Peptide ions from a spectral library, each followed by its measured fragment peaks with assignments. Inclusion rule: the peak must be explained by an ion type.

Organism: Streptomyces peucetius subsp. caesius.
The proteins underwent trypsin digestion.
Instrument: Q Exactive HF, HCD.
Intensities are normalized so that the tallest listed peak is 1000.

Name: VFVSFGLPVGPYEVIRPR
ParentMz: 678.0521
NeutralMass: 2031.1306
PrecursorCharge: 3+
Mass & Intensity & Annotation \\
169.0974 & 47 & internal VS-H2O \\
169.1330 & 193 & internal PV-CO \\
175.1189 & 84 & y1+ \\
187.1073 & 61 & internal VS \\
197.1286 & 108 & internal PV \\
207.1130 & 143 & internal SF-CO \\
219.1494 & 1000 & a2+ \\
235.1081 & 131 & internal SF \\
247.1444 & 895 & b2+ \\
254.1498 & 80 & internal PVG \\
268.1657 & 74 & internal GLP \\
272.1722 & 148 & y2+ \\
292.1287 & 269 & internal SFG \\
346.2111 & 54 & b3+ \\
405.2115 & 68 & internal SFGL \\
543.8060 & 232 & y9++ \\
633.3594 & 52 & y11-NH3++ \\
640.4240 & 49 & y5+ \\
641.8672 & 979 & y11++ \\
698.4055 & 116 & y12++ \\
726.9202 & 368 & y13++ \\
800.4575 & 193 & y14++ \\
800.9534 & 220 & y14++ 13C \\
843.9727 & 721 & y15++ \\
893.5064 & 450 & y16++ \\
1012.5629 & 54 & y8-NH3+ \\
1029.5787 & 54 & y8+ \\
1030.5837 & 58 & y8+ 13C \\
1069.5732 & 157 & y9-NH3+ \\
1086.5994 & 148 & y9+ \\
1265.6915 & 126 & y11-NH3+ \\
1282.7308 & 153 & y11+ \\
//
Probability: 0.99